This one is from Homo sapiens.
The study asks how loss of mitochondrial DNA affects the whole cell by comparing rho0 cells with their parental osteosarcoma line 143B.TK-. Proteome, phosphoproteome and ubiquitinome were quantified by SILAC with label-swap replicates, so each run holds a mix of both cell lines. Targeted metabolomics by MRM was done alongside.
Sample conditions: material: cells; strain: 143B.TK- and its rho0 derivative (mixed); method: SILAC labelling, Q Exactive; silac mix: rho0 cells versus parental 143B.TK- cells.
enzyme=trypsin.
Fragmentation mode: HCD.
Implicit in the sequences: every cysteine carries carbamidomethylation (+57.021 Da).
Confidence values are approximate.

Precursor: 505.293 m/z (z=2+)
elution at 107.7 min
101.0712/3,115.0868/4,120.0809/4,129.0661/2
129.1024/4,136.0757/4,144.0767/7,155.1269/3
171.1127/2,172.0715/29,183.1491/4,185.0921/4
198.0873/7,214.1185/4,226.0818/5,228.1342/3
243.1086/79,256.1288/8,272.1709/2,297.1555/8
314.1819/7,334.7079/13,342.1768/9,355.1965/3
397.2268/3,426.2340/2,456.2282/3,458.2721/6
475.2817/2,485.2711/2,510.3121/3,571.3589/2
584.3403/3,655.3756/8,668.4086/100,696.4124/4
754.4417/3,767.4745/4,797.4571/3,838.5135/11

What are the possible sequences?
[Carbamyl]-QAVPISVPR (99%)

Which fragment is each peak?
272.1709 y2 +PR; 458.2721 y4 +SV; 571.3589 y5 +I; 668.4086 y6 +P; 334.7079 y6++; 767.4745 y7 +V; 838.5135 y8 +A; 172.0715 b1 +[Carbamyl]-Q; 243.1086 b2 +A; 342.1768 b3 +V; 226.0818 b2-NH3; 144.0767 a1; 314.1819 a3; 171.1127 int. AV; 101.0712 immonium Q

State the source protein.
Sorting nexin-27 (SNX27, Q96L92), residues 161 to 169.

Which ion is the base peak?
What appears at m/z 668.4086 is y6, namely the last 6 residues (PISVPR), charge 1+.